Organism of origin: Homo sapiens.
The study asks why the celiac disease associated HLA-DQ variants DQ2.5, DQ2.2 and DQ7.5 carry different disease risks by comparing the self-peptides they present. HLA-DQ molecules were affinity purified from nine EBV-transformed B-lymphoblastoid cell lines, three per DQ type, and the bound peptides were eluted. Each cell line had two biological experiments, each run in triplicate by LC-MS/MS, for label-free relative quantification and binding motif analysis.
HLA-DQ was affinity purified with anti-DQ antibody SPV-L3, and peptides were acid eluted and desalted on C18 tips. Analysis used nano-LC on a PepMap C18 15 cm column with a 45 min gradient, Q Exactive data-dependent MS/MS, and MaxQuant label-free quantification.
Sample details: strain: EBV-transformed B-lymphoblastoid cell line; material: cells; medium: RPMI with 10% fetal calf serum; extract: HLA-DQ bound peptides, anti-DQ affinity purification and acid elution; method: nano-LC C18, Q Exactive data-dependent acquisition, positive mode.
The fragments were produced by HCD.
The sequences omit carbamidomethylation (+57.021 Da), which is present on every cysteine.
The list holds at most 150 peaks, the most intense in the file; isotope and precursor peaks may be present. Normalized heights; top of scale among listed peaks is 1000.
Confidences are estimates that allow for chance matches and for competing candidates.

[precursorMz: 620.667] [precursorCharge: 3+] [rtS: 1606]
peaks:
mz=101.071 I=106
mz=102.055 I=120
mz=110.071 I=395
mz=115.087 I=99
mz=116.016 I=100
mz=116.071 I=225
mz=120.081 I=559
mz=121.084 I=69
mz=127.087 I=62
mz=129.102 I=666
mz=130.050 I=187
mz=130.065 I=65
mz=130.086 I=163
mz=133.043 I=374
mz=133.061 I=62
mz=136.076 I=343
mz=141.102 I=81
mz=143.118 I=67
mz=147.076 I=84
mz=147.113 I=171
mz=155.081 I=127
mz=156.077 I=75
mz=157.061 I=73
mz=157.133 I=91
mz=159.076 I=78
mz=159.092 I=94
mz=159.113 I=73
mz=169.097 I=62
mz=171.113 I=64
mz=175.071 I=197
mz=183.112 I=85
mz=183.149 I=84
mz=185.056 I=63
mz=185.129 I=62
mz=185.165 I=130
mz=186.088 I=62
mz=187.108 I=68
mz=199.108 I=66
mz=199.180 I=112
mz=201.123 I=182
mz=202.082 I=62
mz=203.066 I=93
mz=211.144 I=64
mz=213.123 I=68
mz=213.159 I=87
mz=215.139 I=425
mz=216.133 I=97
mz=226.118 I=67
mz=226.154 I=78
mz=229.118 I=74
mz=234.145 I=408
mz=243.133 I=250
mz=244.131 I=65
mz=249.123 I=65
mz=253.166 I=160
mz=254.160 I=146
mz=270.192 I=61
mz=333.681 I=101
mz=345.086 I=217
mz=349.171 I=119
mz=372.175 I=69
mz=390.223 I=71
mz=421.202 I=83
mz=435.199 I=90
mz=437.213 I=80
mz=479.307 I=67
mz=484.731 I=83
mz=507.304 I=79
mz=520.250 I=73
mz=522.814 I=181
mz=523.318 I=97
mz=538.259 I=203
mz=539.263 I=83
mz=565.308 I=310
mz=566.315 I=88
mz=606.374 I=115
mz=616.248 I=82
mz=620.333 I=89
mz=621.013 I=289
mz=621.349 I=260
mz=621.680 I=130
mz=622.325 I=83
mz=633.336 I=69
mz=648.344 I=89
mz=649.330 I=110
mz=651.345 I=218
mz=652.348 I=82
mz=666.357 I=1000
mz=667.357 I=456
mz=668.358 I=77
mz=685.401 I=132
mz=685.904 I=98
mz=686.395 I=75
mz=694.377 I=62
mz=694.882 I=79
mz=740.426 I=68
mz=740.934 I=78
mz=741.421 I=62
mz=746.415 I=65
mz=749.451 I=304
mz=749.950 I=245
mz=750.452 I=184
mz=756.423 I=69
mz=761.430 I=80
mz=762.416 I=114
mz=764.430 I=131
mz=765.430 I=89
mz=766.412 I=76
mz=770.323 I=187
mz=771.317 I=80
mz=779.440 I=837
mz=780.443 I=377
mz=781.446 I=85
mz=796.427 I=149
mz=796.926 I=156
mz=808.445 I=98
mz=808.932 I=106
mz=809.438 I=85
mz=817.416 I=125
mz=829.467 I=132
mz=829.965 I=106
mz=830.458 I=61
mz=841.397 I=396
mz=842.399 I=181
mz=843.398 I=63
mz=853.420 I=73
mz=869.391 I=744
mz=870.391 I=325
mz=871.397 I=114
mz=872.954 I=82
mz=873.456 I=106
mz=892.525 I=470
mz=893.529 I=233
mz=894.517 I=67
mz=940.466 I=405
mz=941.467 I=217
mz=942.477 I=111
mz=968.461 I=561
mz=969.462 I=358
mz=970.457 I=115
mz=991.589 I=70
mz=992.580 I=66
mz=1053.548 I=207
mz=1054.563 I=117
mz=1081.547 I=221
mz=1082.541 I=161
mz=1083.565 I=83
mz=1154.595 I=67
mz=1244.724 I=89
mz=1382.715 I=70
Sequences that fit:
1. DSCPRPGVVLLTFRDK (99%)
Theoretical neutral mass: 1858.9724 Da
Bonds covered: 10 of 15
Measured neutral mass: 1858.979 Da
Order not shown by the fragments: D1-S2, P4-R5, P6-G7, F13-D15
Identified fragments: F immonium at 120.08, F immonium M+1 at 121.08, int(PG-CO) at 127.09, y1-H2O at 129.10, y1-NH3 at 130.09, C(cam) immonium at 133.04, y1 at 147.11, int(PG) at 155.08, a2 at 175.07, b2-H2O at 185.06, int(VL-CO) at 185.17, b2 at 203.07, int(VL) at 213.16, int(LT) at 215.14, y2-H2O at 244.13, int(TF) at 249.12, int(PR) at 254.16, y5 2+ at 333.68, b3-H2O at 345.09, y6 2+ at 390.22, b8 2+ at 435.20, b9 2+ at 484.73, int(PRPGV) at 507.30, int(TFRD) at 520.25, y4 at 565.31, y4 M+1 at 566.32, int(PRPGVV) at 606.37, b5 at 616.25, b12 2+ at 648.34, y5-NH3 at 649.33, y5 at 666.36, y5 M+1 at 667.36, y5 M+2 at 668.36, y13-NH3 2+ at 740.93, y13 2+ at 749.45, y13 2+ M+1 at 749.95, y13 2+ M+2 at 750.45, y6-H2O at 761.43, y6-NH3 at 762.42, b7 at 770.32, y6 at 779.44, y6 M+1 at 780.44, y6 M+2 at 781.45, y14 2+ at 829.47, y14 2+ M+1 at 829.97, a8 at 841.40, a8 M+1 at 842.40, a8 M+2 at 843.40, b8 at 869.39, b8 M+1 at 870.39, b8 M+2 at 871.40, y7 at 892.53, y7 M+1 at 893.53, a9 at 940.47, a9 M+1 at 941.47, a9 M+2 at 942.48, b9 at 968.46, b9 M+1 at 969.46, b9 M+2 at 970.46, y8 at 991.59, a10 at 1053.55, b10 at 1081.55, b10 M+1 at 1082.54, y11 at 1244.72